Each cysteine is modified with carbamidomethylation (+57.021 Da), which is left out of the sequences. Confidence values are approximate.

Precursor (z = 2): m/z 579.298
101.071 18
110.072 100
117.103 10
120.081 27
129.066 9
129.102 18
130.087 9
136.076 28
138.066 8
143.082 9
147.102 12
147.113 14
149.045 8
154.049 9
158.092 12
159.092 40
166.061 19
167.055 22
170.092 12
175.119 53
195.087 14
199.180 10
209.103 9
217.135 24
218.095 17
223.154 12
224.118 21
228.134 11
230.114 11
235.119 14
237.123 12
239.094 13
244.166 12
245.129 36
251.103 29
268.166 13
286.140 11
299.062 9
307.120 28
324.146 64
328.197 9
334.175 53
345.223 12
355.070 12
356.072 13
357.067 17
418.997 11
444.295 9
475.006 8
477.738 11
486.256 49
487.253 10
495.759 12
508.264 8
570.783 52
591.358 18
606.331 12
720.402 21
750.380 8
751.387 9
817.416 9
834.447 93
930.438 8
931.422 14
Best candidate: WHNEFVAVR [99%]
PTMs: none | Molecular formula: C54H76N16O13 | Bonds covered: 7 of 8 | Protein match: Uncharacterized protein (CHLRE_02g097227v5, A0A2K3E239) | Position in protein: 416-424 | Species: Chlamydomonas reinhardtii | Precursor neutral mass: 1156.581 Da | Residues whose order the peaks leave open: A7-V8
Ions assigned:
110.072 → H immonium
120.081 → F immonium
158.092 → y1-NH3
159.092 → W immonium
175.119 → y1
324.146 → b2
328.197 → y3-NH3
345.223 → y3
444.295 → y4
477.738 → y8-NH3^2
486.256 → y8^2
570.783 → prec-NH3^2
591.358 → y5
720.402 → y6
817.416 → y7-NH3
834.447 → y7

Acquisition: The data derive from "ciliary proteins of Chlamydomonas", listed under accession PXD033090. The sample was taken from Chlamydomonas reinhardtii. Recorded for this sample: strain: 21gr (CC-1690, mt+); genotype: wild type; material: cilia. Digestion of the proteins employed trypsin. Note that the data were acquired on Q Exactive HF with HCD fragmentation.